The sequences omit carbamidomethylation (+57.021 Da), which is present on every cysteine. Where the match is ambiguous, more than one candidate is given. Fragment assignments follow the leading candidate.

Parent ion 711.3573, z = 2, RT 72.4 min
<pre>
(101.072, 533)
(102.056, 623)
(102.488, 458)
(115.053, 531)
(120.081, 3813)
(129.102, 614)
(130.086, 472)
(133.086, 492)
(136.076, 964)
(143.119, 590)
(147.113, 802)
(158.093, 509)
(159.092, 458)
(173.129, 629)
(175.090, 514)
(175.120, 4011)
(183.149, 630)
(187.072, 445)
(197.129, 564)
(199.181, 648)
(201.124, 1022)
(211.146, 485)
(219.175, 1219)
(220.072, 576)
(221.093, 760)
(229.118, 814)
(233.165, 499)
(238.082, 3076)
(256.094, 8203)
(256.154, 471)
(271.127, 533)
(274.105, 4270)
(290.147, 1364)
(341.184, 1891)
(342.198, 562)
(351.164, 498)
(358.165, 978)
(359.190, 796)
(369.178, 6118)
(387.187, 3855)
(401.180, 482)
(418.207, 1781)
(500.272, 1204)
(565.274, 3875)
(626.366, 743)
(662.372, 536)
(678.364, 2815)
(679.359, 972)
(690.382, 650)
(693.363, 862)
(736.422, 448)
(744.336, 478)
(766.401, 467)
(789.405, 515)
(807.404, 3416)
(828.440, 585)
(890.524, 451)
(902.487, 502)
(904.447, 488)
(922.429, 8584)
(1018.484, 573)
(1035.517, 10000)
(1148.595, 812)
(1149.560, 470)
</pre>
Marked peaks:
m/z 175.120: y1
m/z 290.147: y2
m/z 418.207: y3
m/z 565.274: y4
m/z 678.364: y5
m/z 807.404: y6
m/z 922.429: y7
m/z 1035.517: y8
m/z 1148.595: y9
m/z 187.072: b2
m/z 274.105: b3
m/z 387.187: b4
m/z 500.272: b5
m/z 744.336: b7
m/z 158.093: y1-NH3
m/z 401.180: y3-NH3
m/z 1018.484: y8-NH3
m/z 256.094: b3-H2O
m/z 369.178: b4-H2O
m/z 173.129: int SI-CO
m/z 201.124: int SI
m/z 229.118: int ID
m/z 358.165: int IDE
m/z 101.072: immonium Q
m/z 102.056: immonium E
m/z 120.081: immonium F
ID: [Formyl]-ASSIIDELFQDR [90%]
Mods: formylation on the N-terminus
Precursor error: +11.7 ppm
Precursor neutral mass: 1420.700 Da

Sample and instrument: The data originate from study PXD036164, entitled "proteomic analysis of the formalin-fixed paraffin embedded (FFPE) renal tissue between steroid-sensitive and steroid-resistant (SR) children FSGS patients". Species: Homo sapiens. Experimental condition: material: kidney biopsy, formalin-fixed paraffin-embedded; clinical group: focal segmental glomerulosclerosis (children). Digestion enzyme: trypsin. Instrument: Q Exactive HF, HCD.